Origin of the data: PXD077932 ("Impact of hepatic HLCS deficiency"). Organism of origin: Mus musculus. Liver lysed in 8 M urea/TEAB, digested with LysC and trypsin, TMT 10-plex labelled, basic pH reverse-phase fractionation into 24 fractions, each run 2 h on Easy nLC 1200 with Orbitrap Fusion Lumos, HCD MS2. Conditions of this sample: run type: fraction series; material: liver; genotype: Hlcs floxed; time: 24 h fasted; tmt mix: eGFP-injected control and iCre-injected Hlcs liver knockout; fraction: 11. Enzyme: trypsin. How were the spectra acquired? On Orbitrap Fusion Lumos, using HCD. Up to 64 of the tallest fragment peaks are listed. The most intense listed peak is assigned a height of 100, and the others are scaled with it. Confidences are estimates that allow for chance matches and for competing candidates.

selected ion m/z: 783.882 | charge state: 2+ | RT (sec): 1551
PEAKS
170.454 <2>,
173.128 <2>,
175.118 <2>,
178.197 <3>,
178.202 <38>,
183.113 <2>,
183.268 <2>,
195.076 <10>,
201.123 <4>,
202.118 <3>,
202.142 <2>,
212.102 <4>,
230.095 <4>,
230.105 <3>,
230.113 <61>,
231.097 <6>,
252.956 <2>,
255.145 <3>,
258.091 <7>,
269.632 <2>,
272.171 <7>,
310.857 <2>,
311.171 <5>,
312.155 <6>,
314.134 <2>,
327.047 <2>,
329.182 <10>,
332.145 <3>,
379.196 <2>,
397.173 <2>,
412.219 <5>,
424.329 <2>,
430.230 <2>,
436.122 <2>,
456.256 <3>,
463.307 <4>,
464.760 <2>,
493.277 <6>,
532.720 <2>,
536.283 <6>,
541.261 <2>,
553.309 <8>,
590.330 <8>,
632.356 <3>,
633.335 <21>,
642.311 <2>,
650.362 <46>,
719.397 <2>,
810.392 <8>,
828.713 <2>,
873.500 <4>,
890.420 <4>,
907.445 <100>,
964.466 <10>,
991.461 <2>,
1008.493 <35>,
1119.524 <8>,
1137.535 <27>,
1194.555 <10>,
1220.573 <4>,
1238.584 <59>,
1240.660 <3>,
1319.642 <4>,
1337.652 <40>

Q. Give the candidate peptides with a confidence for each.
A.
* TQVTETPC[Carbamidomethyl]PPPSPR [secure]

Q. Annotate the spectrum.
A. 175.118 (y1); 272.171 (y2); 456.256 (y4); 553.309 (y5); 650.362 (y6); 810.392 (y7); 907.445 (y8); 1008.493 (y9); 1137.535 (y10); 1238.584 (y11); 1337.652 (y12); 230.113 (b2); 329.182 (b3); 430.230 (b4); 255.145 (y2-NH3); 536.283 (y5-NH3); 632.356 (y6-H2O); 633.335 (y6-NH3); 890.420 (y8-NH3); 991.461 (y9-NH3); 1119.524 (y10-H2O); 1220.573 (y11-H2O); 1319.642 (y12-H2O); 212.102 (b2-H2O); 311.171 (b3-H2O); 312.155 (b3-NH3); 412.219 (b4-H2O); 541.261 (b5-H2O); 642.311 (b6-H2O); 202.118 (a2); 173.128 (int(VT-CO)); 183.113 (int(VT-H2O)); 201.123 (int(VT)); 230.095 (int(PC[Carbamidomethyl]-CO)); 231.097 (int(TE)); 258.091 (int(PC[Carbamidomethyl])); 314.134 (int(TET-H2O)); 332.145 (int(TET)); 379.196 (int(PPPS))